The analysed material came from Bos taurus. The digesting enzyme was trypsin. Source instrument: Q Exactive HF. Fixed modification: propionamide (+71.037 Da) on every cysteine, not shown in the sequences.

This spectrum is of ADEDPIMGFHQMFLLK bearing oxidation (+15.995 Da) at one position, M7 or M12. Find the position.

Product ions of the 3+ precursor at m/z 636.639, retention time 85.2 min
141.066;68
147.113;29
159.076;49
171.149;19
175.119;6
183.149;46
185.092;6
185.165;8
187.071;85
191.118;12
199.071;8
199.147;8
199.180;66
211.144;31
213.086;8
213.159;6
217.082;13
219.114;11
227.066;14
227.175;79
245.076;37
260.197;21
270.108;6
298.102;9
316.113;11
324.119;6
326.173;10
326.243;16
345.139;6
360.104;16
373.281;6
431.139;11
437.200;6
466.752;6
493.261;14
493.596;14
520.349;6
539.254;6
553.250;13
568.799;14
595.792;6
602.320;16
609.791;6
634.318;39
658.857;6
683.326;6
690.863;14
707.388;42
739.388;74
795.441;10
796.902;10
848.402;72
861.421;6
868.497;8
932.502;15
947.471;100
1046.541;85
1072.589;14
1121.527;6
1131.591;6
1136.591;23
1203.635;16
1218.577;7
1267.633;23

Modification at M12 explains y9(2+) at 568.799, y7 at 932.502 and y9 at 1136.591; modification at M7 does not. Position of the modification: M12. Written out: ADEDPIMGFHQM(+15.99)FLLK.

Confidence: 99%
Fragment annotation: y1 (147.113), y2 (260.197), y3 (373.281), y4 (520.349), y6 (795.441), y7 (932.502), y7(2+) (466.752), y9 (1136.591), y9(2+) (568.799), y10 (1267.633), y10(2+) (634.318), y11(2+) (690.863), y12(2+) (739.388), y13(2+) (796.902), y14(2+) (861.421), b2 (187.071), b3 (316.113), b4 (431.139), y7-64 (868.497), y9-64 (1072.589), y10-64 (1203.635), y10-64(2+) (602.320), y11-64(2+) (658.857), y12-64(2+) (707.388), b3-18 (298.102), a2 (159.076), int DPI (326.173), int DED (360.104)